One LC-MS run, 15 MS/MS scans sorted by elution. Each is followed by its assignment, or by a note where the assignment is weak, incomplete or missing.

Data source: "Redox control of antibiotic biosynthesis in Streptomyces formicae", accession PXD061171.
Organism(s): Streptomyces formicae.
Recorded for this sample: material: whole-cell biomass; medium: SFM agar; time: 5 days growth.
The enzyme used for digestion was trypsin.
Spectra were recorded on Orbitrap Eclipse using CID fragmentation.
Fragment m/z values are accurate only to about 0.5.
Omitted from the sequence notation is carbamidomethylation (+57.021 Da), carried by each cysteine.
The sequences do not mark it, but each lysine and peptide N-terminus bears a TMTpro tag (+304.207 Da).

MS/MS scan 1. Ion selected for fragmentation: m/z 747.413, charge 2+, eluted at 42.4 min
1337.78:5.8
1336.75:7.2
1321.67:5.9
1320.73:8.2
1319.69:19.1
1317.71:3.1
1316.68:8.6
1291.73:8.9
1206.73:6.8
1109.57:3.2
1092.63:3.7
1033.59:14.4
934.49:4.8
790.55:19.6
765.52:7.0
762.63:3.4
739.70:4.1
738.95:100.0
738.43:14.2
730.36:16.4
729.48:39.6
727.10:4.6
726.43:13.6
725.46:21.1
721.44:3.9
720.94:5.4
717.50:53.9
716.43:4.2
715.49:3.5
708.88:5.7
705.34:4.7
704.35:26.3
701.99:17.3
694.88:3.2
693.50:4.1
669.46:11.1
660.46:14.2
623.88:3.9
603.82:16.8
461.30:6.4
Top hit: RVTEACANLR
Confidence: near certain
Next best: nothing close
Share of listed intensity explained: 33%
What each peak is: 704.35 y6 | 934.49 y8 | 1033.59 y9 | 461.30 b1 | 790.55 b4 | 1092.63 b7 | 1206.73 b8 | 603.82 b8^2+ | 1319.69 b9 | 660.46 b9^2+ | 762.63 a4 | 1291.73 a9 | 738.43 precursor-18^2+ | 705.34 y6 isotope | 1320.73 b9 isotope

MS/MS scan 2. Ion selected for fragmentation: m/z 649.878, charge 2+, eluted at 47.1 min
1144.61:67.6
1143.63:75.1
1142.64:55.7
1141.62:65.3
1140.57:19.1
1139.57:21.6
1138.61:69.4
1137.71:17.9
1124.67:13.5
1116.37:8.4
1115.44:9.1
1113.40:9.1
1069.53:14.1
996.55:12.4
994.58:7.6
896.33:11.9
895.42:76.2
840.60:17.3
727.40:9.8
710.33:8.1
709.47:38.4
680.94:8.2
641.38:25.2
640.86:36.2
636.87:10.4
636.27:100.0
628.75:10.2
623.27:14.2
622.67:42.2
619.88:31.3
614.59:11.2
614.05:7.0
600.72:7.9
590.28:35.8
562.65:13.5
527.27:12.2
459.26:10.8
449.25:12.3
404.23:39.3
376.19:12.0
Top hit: VGEHLGVGAR
Confidence: near certain
Next best: nothing close
Share of listed intensity explained: 32%
What each peak is: 459.26 y5 | 709.47 y7 | 895.42 y9 | 404.23 b1 | 590.28 b3 | 727.40 b4 | 840.60 b5 | 449.25 b6^2+ | 996.55 b7 | 527.27 b8^2+ | 1124.67 b9 | 376.19 a1 | 640.86 precursor-18^2+ | 710.33 y7 isotope | 896.33 y9 isotope

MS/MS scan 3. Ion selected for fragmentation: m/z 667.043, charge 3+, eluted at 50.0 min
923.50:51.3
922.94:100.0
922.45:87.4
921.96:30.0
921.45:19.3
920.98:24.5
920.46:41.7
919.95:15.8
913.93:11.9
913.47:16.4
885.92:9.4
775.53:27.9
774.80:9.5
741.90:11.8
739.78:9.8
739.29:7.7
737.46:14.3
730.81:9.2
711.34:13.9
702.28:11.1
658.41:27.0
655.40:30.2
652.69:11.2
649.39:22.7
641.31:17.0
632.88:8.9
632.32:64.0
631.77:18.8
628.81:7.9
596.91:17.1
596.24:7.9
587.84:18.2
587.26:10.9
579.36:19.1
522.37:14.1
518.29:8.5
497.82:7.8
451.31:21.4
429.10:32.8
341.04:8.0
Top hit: KGTVCTPETIER
Confidence: toss-up
Next best: nothing close
What each peak is: 518.29 y4 | 631.77 y11^2+ | 737.46 b1 | 497.82 b4^2+ | 628.81 b6^2+ | 741.90 b8^2+ | 913.47 b11^2+

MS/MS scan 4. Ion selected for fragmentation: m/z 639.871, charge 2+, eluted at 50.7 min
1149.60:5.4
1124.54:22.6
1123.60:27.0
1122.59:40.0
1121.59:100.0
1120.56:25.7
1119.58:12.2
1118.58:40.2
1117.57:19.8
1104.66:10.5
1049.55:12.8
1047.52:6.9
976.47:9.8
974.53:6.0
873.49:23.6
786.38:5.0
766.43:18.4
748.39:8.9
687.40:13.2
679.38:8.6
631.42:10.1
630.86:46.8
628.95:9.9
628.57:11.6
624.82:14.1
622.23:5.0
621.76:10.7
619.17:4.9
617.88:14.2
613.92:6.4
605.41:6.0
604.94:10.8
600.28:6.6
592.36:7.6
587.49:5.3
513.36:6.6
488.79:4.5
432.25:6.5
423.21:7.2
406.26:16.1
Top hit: TSVSSPLAGR
Confidence: near certain
Next best: nothing close
Share of listed intensity explained: 30%
What each peak is: 513.36 y5 | 600.28 y6 | 687.40 y7 | 786.38 y8 | 873.49 y9 | 406.26 b1 | 592.36 b3 | 679.38 b4 | 766.43 b5 | 976.47 b7 | 1047.52 b8 | 1104.66 b9 | 748.39 b5-18 | 630.86 precursor-18^2+

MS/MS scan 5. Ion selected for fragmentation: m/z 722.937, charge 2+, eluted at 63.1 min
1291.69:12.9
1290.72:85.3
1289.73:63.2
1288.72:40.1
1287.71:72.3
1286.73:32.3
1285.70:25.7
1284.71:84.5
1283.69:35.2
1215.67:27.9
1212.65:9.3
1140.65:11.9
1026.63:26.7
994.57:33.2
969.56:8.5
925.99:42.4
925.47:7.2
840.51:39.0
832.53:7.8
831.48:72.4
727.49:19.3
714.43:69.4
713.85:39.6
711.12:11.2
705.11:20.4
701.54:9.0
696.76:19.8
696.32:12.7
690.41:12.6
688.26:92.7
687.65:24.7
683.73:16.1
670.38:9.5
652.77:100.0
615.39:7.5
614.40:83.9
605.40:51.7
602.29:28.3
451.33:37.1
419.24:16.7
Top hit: NGELIYK
Confidence: near certain
Next best: nothing close
Share of listed intensity explained: 34%
What each peak is: 451.33 y1 | 614.40 y2 | 727.49 y3 | 840.51 y4 | 969.56 y5 | 1026.63 y6 | 419.24 b1 | 605.40 b3 | 831.48 b5 | 994.57 b6 | 690.41 a4 | 714.43 precursor-18^2+ | 615.39 y2 isotope | 832.53 b5 isotope

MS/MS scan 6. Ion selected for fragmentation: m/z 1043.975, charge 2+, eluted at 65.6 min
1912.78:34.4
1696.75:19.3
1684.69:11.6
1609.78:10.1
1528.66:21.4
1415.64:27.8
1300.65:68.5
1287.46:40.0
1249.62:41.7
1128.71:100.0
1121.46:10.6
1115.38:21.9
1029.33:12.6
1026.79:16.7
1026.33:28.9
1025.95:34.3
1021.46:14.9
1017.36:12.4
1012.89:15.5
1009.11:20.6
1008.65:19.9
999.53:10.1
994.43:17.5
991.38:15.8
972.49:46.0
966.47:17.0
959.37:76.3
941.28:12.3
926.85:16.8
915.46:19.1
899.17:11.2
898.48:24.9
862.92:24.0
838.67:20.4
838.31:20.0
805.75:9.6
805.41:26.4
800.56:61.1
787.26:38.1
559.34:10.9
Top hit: DSSEDPADLAEFDESR
Confidence: very likely
Next best: nothing close
Share of listed intensity explained: 17%
What each peak is: 966.47 y8 | 1249.62 y11 | 838.67 b5 | 1121.46 b8 | 1696.75 b13 | 1912.78 b15 | 1287.46 b10-18

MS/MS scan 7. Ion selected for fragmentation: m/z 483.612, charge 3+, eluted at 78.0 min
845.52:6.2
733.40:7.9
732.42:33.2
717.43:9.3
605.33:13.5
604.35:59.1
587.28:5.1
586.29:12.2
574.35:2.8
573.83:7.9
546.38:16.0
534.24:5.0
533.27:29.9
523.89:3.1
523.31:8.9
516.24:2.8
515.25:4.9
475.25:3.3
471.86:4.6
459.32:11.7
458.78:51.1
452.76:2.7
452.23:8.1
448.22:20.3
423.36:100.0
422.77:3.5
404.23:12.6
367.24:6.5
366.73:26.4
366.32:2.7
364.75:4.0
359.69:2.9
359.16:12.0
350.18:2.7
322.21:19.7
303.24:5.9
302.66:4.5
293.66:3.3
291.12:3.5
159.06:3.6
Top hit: GIAWLAETQR
Confidence: near certain
Next best: nothing close
Share of listed intensity explained: 82%
What each peak is: 303.24 y2 | 404.23 y3 | 533.27 y4 | 604.35 y5 | 302.66 y5^2+ | 717.43 y6 | 359.16 y6^2+ | 452.23 y7^2+ | 475.25 b2 | 546.38 b3 | 732.42 b4 | 366.73 b4^2+ | 845.52 b5 | 423.36 b5^2+ | 458.78 b6^2+ | 523.31 b7^2+ | 573.83 b8^2+ | 515.25 y4-18 | 586.29 y5-18 | 293.66 y5-18^2+ | 350.18 y6-18^2+ | 159.06 immonium W | 534.24 y4 isotope | 605.33 y5 isotope | 733.40 b4 isotope

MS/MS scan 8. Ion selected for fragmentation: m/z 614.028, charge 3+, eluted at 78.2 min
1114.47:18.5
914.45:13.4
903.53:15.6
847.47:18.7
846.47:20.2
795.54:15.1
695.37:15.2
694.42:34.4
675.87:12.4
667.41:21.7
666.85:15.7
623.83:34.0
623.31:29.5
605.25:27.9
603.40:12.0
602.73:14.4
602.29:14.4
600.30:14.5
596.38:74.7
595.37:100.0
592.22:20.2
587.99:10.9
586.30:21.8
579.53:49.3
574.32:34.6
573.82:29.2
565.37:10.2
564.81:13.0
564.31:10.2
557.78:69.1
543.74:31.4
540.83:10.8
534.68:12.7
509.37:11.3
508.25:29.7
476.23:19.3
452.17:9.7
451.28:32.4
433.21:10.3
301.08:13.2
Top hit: LLDSLGDQVSGK
Confidence: near certain
Next best: nothing close
Share of listed intensity explained: 37%
What each peak is: 451.28 y1 | 508.25 y2 | 595.37 y3 | 694.42 y4 | 846.47 b5 | 903.53 b6 | 574.32 b8^2+ | 623.83 b9^2+ | 666.85 b10^2+ | 433.21 y1-18 | 564.81 b8-18^2+ | 452.17 y1 isotope | 509.37 y2 isotope

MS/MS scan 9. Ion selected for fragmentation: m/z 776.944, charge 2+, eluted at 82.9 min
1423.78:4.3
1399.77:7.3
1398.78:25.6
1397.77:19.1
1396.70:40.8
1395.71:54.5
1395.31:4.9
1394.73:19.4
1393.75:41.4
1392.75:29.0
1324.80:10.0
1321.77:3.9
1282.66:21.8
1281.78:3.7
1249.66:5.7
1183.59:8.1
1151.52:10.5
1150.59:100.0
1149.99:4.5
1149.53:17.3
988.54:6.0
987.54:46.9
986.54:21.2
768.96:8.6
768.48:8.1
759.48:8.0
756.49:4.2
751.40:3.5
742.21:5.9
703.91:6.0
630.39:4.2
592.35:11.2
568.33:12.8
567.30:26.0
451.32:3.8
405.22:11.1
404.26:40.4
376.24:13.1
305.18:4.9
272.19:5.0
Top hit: VYPSFGNLVPR
Confidence: very likely
Next best: nothing close
Share of listed intensity explained: 23%
What each peak is: 272.19 y2 | 986.54 y9 | 1149.53 y10 | 404.26 b1 | 567.30 b2 | 751.40 b4 | 1281.78 b9 | 376.24 a1 | 405.22 b1 isotope | 568.33 b2 isotope

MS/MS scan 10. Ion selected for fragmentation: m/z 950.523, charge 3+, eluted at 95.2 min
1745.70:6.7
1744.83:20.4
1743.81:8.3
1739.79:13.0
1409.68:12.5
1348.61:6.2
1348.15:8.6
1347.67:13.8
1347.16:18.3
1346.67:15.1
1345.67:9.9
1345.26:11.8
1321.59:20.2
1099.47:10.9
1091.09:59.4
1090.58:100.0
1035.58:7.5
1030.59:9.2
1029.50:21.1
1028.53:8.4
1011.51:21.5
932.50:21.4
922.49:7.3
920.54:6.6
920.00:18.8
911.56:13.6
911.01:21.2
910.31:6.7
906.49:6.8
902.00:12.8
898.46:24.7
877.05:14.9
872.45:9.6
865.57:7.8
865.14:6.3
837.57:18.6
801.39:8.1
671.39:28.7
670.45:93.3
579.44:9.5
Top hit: GYATGAADYLTKPFDPWVLR
Confidence: toss-up
Next best: nothing close
What each peak is: 670.45 y5 | 932.50 y7 | 1029.50 y8 | 920.00 y12^2+ | 1011.51 b8 | 1090.58 b15^2+ | 902.00 b12-18^2+ | 911.01 b12^2+ or y12-18^2+ | 671.39 y5 isotope | 1030.59 y8 isotope

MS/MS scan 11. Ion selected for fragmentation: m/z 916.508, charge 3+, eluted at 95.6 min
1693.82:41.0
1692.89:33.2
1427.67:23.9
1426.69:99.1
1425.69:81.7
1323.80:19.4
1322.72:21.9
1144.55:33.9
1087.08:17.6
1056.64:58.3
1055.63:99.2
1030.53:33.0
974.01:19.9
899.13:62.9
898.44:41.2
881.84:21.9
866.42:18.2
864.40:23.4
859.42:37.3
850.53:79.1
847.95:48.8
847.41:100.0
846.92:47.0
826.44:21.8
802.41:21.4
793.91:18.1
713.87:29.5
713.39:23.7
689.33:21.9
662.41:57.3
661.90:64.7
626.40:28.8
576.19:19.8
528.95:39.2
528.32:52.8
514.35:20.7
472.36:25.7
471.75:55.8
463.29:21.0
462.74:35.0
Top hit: HSAALTGLPVAPAIDNLILDGGGDR
Confidence: very likely
Next best: nothing close
Share of listed intensity explained: 53%
What each peak is: 576.19 y6 | 689.33 y7 | 802.41 y8 | 1144.55 y11 | 1425.69 y14 | 713.39 y14^2+ | 1692.89 y17 | 847.41 y17^2+ | 471.75 b7^2+ | 1055.63 b8 | 528.32 b8^2+ | 626.40 b10^2+ | 1322.72 b11 | 661.90 b11^2+ | 1087.08 b19^2+ | 898.44 y9-17 | 793.91 b14-18^2+ or b14-17^2+ | 1056.64 b8 isotope | 1323.80 b11 isotope | 1693.82 y17 isotope

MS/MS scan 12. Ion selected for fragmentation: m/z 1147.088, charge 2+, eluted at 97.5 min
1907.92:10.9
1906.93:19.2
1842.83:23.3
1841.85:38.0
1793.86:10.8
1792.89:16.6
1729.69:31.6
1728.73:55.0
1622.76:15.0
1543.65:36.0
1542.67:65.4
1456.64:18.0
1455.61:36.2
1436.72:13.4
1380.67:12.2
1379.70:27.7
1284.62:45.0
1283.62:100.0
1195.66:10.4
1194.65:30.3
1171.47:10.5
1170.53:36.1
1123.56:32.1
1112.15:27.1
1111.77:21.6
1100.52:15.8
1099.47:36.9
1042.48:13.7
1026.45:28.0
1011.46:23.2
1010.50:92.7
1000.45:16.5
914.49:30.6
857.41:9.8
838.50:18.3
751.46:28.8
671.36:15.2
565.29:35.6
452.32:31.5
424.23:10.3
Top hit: FLWSGDIAGQGWGINPDR
Confidence: near certain
Next best: nothing close
Share of listed intensity explained: 91%
What each peak is: 671.36 y6 | 857.41 y7 | 914.49 y8 | 1042.48 y9 | 1099.47 y10 | 1170.53 y11 | 1283.62 y12 | 1455.61 y14 | 1542.67 y15 | 1728.73 y16 | 1841.85 y17 | 452.32 b1 | 565.29 b2 | 751.46 b3 | 838.50 b4 | 1010.50 b6 | 1123.56 b7 | 1194.65 b8 | 1379.70 b10 | 1436.72 b11 | 1622.76 b12 | 1792.89 b14 | 1906.93 b15 | 424.23 a1 | 1011.46 b6 isotope | 1100.52 y10 isotope | 1171.47 y11 isotope | 1195.66 b8 isotope | 1284.62 y12 isotope | 1456.64 y14 isotope | 1543.65 y15 isotope | 1729.69 y16 isotope | 1793.86 b14 isotope | 1842.83 y17 isotope | 1907.92 b15 isotope

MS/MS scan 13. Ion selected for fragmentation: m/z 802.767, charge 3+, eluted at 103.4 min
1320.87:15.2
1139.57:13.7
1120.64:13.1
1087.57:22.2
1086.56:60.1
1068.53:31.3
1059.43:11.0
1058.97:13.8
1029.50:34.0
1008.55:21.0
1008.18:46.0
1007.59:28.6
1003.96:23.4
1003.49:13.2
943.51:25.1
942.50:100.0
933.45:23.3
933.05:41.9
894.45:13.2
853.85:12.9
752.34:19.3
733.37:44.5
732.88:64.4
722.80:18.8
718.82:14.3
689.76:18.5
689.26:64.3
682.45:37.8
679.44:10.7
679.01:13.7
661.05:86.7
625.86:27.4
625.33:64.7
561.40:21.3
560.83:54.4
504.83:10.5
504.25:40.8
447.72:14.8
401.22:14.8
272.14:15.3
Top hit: DVFVEIIEAGSPYPLAEPR
Confidence: near certain
Next best: nothing close
Share of listed intensity explained: 70%
What each peak is: 272.14 y2 | 401.22 y3 | 682.45 y6 | 942.50 y8 | 1029.50 y9 | 1086.56 y10 | 894.45 b5 | 447.72 b5^2+ | 1007.59 b6 | 504.25 b6^2+ | 1120.64 b7 | 560.83 b7^2+ | 625.33 b8^2+ | 1320.87 b9 | 661.05 b9^2+ | 689.26 b10^2+ | 732.88 b11^2+ | 1003.96 b16^2+ | 1068.53 b17^2+ | 1139.57 y11-18 | 1058.97 b17-18^2+ | 943.51 y8 isotope | 1087.57 y10 isotope

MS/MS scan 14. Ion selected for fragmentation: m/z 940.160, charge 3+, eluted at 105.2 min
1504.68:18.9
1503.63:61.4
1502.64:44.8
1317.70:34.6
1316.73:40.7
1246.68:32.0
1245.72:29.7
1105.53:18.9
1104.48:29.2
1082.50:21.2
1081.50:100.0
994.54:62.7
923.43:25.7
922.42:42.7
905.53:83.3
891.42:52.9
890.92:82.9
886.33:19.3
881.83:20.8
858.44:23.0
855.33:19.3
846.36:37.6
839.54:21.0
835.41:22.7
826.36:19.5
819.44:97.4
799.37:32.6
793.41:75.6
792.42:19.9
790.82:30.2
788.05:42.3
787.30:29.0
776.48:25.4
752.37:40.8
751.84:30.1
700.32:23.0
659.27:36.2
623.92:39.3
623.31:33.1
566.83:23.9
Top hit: GDITTIIGGIAPDWGPFGSLGNEAR
Confidence: very likely
Next best: nothing close
Share of listed intensity explained: 30%
What each peak is: 659.27 y6 | 1104.48 y11 | 1502.64 y14 | 751.84 y14^2+ | 787.30 y15^2+ | 792.42 b5 | 905.53 b6 | 566.83 b9^2+ | 1245.72 b10 | 1316.73 b11 | 858.44 b14^2+ | 886.33 b15^2+ | 1105.53 y11 isotope | 1317.70 b11 isotope

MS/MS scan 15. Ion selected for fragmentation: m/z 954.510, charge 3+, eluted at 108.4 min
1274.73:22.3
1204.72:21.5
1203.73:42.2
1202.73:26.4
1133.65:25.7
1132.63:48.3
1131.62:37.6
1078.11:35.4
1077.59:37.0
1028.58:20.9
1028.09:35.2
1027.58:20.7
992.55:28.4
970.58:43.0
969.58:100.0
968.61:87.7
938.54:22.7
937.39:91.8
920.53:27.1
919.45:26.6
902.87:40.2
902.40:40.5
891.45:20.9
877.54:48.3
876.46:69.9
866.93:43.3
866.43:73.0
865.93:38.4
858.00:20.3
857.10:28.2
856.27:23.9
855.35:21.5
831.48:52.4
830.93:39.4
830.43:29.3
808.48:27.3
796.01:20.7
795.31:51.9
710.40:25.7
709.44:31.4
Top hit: IDELTPLSDGGWAAYPAGVVWALR
Confidence: toss-up
Next best: nothing close
What each peak is: 968.61 y9 | 1131.62 y10 | 1202.73 y11 | 876.46 b5 | 795.31 b12^2+ | 830.43 b13^2+ | 866.43 b14^2+ | 857.10 b14-18^2+ | 877.54 b5 isotope